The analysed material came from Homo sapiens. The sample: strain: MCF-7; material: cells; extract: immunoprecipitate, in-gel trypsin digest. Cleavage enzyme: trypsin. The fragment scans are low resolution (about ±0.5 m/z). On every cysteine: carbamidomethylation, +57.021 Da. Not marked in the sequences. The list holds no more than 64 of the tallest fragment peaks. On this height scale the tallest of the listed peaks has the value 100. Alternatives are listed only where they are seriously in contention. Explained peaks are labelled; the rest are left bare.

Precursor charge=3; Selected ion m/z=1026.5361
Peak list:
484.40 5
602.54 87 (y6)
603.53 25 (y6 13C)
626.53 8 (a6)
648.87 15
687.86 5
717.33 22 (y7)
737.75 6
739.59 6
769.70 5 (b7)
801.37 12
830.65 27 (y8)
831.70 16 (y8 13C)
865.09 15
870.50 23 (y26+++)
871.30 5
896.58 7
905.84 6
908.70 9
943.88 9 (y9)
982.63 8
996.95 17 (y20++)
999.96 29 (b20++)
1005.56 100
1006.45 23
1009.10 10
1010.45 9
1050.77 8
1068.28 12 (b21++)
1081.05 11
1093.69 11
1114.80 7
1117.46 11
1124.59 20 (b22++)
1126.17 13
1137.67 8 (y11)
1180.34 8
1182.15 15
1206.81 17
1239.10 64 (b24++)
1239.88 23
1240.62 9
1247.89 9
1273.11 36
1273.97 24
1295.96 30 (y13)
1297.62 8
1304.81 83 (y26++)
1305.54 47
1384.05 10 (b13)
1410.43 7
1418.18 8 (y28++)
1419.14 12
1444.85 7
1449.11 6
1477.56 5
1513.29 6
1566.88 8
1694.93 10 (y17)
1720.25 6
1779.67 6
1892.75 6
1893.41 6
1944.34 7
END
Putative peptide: KDLLPSDM(+15.99)AVALLEAQAGTGHIIDPATSAR
P(correct): 0.90
Other contenders: -
Mods: oxidation on M8
Intensity explained: 47%
Cleavages seen: 12 of 29
Source protein: Plectin (PLEC, Q15149)
Neutral mass: 3076.586 Da
Order not shown by the fragments: K1-D2, P5-D7, M8-V10, A11-L13, E14-A17, G18-T19, P25-R30